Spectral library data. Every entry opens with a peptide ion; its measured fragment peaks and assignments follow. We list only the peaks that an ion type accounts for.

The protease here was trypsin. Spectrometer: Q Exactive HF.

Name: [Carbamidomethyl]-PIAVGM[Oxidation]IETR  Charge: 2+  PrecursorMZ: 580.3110
828.455		1.00 [y8-CH4SO]
240.170		0.93 [a2]
892.454		0.49 [y8]
268.165		0.37 [b2]
339.201		0.37 [b3]
658.349		0.27 [y6-CH4SO]
757.418		0.25 [y7-CH4SO]
941.540		0.21 [y9-CH4SO]
276.166		0.17 [y2]
821.415		0.17 [y7]
722.343		0.16 [y6]
1005.538		0.10 [y9]
175.119		0.07 [y1]
259.139		0.02 [y2-NH3]
518.294		0.02 [y4]
388.181		0.02 [y3-NH3]
495.289		0.01 [b5]
Certainty: 90%